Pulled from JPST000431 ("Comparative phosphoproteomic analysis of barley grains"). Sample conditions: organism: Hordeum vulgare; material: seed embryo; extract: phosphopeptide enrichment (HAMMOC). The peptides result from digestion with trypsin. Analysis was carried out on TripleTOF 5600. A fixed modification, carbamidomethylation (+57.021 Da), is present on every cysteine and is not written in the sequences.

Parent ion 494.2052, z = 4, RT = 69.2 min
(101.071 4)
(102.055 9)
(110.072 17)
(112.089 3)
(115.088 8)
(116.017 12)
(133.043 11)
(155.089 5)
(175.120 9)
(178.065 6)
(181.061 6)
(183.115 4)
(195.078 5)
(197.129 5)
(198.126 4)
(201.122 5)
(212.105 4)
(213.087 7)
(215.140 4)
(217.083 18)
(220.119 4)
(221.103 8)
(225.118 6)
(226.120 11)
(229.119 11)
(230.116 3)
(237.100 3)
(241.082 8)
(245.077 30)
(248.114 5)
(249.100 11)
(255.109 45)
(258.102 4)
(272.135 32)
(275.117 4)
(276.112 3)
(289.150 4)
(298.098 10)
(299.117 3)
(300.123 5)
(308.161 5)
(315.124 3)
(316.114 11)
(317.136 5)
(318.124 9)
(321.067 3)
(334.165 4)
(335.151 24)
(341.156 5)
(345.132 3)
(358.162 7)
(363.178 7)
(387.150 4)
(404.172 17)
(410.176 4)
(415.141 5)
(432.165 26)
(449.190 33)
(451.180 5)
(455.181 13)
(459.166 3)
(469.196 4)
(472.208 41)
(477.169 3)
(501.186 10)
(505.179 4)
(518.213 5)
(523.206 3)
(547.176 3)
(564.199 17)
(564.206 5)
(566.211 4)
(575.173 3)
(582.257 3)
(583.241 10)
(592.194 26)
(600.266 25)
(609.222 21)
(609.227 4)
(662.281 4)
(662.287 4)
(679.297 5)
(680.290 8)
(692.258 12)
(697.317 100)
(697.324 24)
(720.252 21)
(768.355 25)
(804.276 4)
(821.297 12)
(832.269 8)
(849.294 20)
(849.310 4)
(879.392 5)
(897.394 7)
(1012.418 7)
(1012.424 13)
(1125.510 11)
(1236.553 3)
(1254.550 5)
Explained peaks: y1 175.12, y2 335.15, y3 472.21, y4 600.27, y5 697.32, y6 768.36, y7 897.39, y8 1012.42, y9 1125.51, y10 1254.55, b2 272.14, b3 432.17, b4 592.19, b5 720.25, b6 849.29, y2-H2O 317.14, y2-NH3 318.12, y3-NH3 455.18, y4-H2O 582.26, y4-NH3 583.24, y5-NH3 680.29, y7-H2O 879.39, y10-H2O 1236.55, b2-NH3 255.11, b3-NH3 415.14, b4-NH3 575.17, b6-NH3 832.27, a3 404.17, a4 564.20, a5 692.26, a6 821.30, int LD-CO 201.12, int DE-CO 217.08, int LD 229.12, int DE 245.08, int HC 298.10, int DEA 316.11, int CC 321.07, int ELD 358.16, int PQH 363.18, int RCC 477.17, int PQHC 523.21, immonium Q 101.07, immonium E 102.06, immonium H 110.07, immonium C(cam) 133.04
Top candidate: DRCCQELDEAPQHCR - 99%
Elemental formula: C75H120N28O29S3; Error: -1.1 ppm; Bond coverage: 13 of 14; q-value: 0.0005; Measured neutral mass: 1972.792 Da